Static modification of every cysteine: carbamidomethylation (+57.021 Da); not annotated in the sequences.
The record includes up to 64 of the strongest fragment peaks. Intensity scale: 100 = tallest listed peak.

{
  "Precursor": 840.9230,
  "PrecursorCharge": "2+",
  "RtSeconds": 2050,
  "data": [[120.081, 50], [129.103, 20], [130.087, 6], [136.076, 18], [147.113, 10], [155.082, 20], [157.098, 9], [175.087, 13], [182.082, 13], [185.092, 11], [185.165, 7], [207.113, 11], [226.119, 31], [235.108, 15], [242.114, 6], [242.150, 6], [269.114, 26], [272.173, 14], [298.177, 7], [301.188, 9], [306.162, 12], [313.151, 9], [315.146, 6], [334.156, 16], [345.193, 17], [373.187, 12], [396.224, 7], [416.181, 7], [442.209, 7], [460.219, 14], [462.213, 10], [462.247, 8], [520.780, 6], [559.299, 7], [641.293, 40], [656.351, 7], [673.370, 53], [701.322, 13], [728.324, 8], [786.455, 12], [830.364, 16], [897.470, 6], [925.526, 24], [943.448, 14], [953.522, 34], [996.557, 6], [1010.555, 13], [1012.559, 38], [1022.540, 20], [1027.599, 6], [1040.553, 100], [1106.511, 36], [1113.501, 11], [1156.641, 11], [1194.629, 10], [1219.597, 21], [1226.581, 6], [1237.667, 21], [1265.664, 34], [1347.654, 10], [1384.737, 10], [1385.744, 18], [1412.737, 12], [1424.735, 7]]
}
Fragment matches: Imm-F = 120.08; Imm-Y = 136.08; y1 = 182.08; PGA internal = 226.12; SPG internal = 242.11; y2 = 269.11; PSL internal = 298.18; SPGA internal = 313.15; PGAF internal = 373.19; y3 = 416.18; PGAFS internal = 460.22; b4 = 462.25; b10(2+) = 520.78; b5 = 559.30; y6 = 641.29; b6 = 656.35; y7 = 728.32; a9 = 925.53; b9 = 953.52; a10 = 1012.56; b10-H2O = 1022.54; b10 = 1040.55; b12 = 1194.63; y12 = 1219.60; a13 = 1237.67; b13 = 1265.66; a14 = 1384.74; b14 = 1412.74
Putative IDs: {"RTFGPPPSLSPGAFSY": "99%"}
PTMs: none
Formula: C79H113N19O22
Theoretical neutral mass: 1679.8308 Da
Precursor mass error: +0.4 ppm
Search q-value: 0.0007
Protein match: Peripherin (PRPH, P41219)
Residues: 19-34
Protein's organism: Homo sapiens
Measured neutral mass: 1679.831 Da

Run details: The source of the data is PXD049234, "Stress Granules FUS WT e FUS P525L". The sample is from Homo sapiens. The sample was digested using trypsin. Tandem mass spectra were obtained on Orbitrap Exploris 480 by means of HCD fragmentation.